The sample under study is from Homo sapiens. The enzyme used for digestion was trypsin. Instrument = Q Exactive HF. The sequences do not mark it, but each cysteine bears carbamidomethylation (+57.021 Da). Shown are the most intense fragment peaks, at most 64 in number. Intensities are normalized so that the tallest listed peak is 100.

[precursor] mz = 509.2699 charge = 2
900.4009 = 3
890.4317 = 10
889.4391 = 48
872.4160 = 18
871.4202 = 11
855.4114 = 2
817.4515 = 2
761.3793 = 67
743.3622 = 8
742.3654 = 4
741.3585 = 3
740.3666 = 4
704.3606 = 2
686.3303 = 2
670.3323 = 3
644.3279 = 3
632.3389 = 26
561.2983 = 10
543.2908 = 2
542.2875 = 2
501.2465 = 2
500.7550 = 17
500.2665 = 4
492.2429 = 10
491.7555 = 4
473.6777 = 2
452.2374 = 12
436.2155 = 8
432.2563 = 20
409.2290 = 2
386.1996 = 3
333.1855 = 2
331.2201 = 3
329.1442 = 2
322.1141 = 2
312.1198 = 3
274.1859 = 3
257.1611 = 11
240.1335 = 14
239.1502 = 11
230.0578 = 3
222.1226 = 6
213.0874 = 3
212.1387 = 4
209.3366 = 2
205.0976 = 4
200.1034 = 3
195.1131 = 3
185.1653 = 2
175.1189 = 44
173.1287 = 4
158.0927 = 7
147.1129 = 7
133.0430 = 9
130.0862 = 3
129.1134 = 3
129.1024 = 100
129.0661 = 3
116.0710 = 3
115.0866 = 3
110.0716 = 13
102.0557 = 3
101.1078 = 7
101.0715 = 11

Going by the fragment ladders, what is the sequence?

The uncharged mass of the precursor at m/z 509.2699 (2+) is 1016.525 Da.

y ladder from the C-terminus, baseline water + proton = 19.018:
y1 175.1189: +156.1011 = R
y2 274.1859: +99.0670 = V
y4 432.2563: +158.0704 = a gap consistent with A + S, or G + T
y5 561.2983: +129.0420 = E
y6 632.3389: +71.0406 = A
y7 761.3793: +129.0404 = E
y8 889.4391: +128.0598 = Q
Delta (MH+ - last y): 128.09 = K

For the b series, read from the N-terminus and start from a proton (1.007):
b2 257.1611: +256.1538 = a gap consistent with K + Q
b3 386.1996: +129.0385 = E

What the steps support is KQEAE<158.0704>VR; they leave the rest open.

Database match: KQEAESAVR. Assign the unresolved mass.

SA accounts for the 158.0704 gap (calc. 158.069).
Calculated mass 1016.525 Da; observed 1016.525 Da.

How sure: confident, 99%
Explained peaks: y1 at 175.1189 | y2 at 274.1859 | y4 at 432.2563 | y5 at 561.2983 | y6 at 632.3389 | y7 at 761.3793 | y8 at 889.4391 | b2 at 257.1611 | b3 at 386.1996 | y1-NH3 at 158.0927 | y5-H2O at 543.2908 | y7-H2O at 743.3622 | y8-H2O at 871.4202 | y8-NH3 at 872.4160 | y8-H2O 2+ at 436.2155 | b2-H2O at 239.1502 | b2-NH3 at 240.1335 | a1 at 101.1078 | prec-H2O 2+ at 500.2665 | prec-NH3 2+ at 500.7550 | QEA internal at 329.1442 | imm Q at 101.0715 | imm E at 102.0557 | imm R at 129.1134